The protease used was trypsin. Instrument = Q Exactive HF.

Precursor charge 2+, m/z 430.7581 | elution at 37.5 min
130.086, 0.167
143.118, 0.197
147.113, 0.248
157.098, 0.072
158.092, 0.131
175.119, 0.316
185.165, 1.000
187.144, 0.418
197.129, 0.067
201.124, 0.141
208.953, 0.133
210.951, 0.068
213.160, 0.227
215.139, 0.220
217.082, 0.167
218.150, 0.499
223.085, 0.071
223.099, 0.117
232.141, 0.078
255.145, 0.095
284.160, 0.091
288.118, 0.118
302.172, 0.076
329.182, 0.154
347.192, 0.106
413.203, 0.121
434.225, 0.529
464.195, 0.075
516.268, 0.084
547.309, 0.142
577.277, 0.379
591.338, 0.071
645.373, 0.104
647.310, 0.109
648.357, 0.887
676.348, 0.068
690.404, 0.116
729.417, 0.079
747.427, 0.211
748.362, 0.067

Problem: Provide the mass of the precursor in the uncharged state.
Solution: Mass (neutral) 859.502 Da, computed as (m/z − 1.00728) × 2.

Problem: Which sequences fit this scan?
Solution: {"IVTISEAK": "secure, 99%"}

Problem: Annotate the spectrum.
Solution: 147.113 y1, 218.150 y2, 347.192 y3, 434.225 y4, 547.309 y5, 648.357 y6, 747.427 y7, 213.160 b2, 130.086 y1-NH3, 201.124 y2-NH3, 329.182 y3-H2O, 729.417 y7-H2O, 185.165 a2, 187.144 int TI-CO, 197.129 int TI-H2O, 215.139 int TI, 217.082 int SE, 284.160 int TIS-H2O, 288.118 int SEA, 302.172 int TIS

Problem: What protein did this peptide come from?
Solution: Lactation elevated protein 1 (KK1_026724, A0A151S9F9), residues 430 to 437.

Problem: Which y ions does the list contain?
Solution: y1, y2, y3, y4, y5, y6 and y7.

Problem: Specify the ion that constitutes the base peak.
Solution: Assignment for m/z 185.165: a2, i.e. the first 2 residues (IV), charge 1+, minus CO.

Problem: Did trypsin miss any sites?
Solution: Missed sites: 0.